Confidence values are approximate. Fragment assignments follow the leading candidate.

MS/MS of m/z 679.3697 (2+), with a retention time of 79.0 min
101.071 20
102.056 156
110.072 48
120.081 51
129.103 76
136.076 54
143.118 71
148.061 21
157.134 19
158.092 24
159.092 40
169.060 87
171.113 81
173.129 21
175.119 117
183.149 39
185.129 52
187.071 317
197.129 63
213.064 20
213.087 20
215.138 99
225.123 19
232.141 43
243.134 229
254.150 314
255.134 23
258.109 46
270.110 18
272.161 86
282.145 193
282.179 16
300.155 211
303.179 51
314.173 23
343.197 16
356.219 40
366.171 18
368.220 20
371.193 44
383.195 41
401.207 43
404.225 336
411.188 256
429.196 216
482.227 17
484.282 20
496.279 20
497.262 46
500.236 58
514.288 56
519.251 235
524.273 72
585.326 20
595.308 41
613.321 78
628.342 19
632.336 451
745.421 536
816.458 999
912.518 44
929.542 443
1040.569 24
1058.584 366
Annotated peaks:
* 102.056 = a1
* 143.118 = int. GI-CO
* 157.134 = int. IA-CO
* 158.092 = y1-NH3
* 169.060 = b2-H2O
* 171.113 = int. GI
* 175.119 = y1
* 185.129 = int. IA
* 187.071 = b2
* 215.138 = int. IE-CO
* 225.123 = int. IE-H2O
* 232.141 = y2
* 243.134 = int. IE
* 272.161 = a3
* 282.145 = b3-H2O
* 300.155 = b3
* 303.179 = y3
* 314.173 = int. EIA
* 356.219 = int. IEI
* 401.207 = a4
* 404.225 = y4
* 411.188 = b4-H2O
* 429.196 = b4
* 519.251 = y5
* 524.273 = b5-H2O
* 585.326 = a6
* 595.308 = b6-H2O
* 613.321 = b6
* 632.336 = y6
* 745.421 = y7
* 816.458 = y8
* 912.518 = y9-NH3
* 929.542 = y9
* 1040.569 = y10-H2O
* 1058.584 = y10
Putative peptide: EGIEIAIIDTAGR, 99%
Modifications: none
Share of listed intensity explained: 83%
Protein: Signal recognition particle receptor FtsY (ftsY, A0A4Y4B6J2)
Residues: 172-184
Measured neutral mass: 1356.725 Da

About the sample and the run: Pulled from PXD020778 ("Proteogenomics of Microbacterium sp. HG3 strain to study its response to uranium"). Sample: Microbacterium sp. Proteins were proteolysed with trypsin. Mass spectrometer used: Q Exactive HF.